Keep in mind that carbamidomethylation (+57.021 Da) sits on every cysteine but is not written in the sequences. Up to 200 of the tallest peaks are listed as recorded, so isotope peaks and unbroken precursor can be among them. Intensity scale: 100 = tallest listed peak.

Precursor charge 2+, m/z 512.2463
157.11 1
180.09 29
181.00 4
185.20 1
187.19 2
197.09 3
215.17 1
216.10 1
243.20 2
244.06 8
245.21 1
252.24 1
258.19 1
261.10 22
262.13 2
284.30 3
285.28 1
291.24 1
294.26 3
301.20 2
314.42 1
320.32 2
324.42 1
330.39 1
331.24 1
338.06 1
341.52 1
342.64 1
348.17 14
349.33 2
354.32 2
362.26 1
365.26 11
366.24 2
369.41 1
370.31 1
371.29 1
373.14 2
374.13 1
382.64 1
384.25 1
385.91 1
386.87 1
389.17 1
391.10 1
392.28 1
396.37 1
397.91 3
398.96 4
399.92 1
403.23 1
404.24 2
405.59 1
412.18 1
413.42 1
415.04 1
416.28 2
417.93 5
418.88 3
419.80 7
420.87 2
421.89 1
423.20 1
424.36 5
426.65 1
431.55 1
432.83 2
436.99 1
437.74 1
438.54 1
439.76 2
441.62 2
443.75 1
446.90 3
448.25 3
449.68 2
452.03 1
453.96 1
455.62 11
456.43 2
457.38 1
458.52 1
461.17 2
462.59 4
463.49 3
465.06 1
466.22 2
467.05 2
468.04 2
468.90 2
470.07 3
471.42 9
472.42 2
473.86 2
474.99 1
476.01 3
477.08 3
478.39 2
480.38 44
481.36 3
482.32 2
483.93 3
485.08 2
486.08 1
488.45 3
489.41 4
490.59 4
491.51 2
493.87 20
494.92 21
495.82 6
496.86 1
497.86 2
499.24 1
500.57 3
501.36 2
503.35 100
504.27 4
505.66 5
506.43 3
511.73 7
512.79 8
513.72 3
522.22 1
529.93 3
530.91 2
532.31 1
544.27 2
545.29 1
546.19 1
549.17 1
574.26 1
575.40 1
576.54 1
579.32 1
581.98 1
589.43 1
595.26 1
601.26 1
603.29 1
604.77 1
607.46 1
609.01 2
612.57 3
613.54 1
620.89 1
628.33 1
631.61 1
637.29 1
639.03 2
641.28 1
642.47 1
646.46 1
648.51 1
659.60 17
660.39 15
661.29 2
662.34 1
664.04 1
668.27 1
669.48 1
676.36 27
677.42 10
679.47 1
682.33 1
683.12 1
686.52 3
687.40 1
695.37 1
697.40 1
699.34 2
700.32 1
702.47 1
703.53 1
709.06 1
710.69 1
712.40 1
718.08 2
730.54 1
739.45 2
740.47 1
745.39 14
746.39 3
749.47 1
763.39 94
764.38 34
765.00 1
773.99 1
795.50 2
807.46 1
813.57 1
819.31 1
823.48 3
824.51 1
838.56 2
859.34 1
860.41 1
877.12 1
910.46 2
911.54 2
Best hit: IM(ox)SPVDAM(ox)K - very high
Chemical formula: C42H74N10O15S2; Theoretical neutral mass: 1022.4777 Da; Mass error: +0.4 ppm; Share of listed intensity explained: 48%; Bonds covered: 6 of 8; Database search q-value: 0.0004; Precursor neutral mass: 1022.478 Da; Residues whose order the peaks leave open: P4-V5, M8-K9
Peak identities:
  503.35 precursor-H2O 2+
  763.39 y(7)
  480.38 y(4)
  764.38 y(7) isotope
  676.36 y(6)
  261.10 b(2)
  745.39 y(7)-H2O
  348.17 b(3)
  365.26 y(3)
  455.62 y(8) 2+
  677.42 y(6) isotope
  294.26 y(2)
  481.36 y(4) isotope
  910.46 y(8)
  366.24 y(3) isotope

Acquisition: The proteins had been digested by trypsin. These are CID spectra acquired on LTQ Orbitrap Velos. Fragment m/z values are accurate only to about 0.5.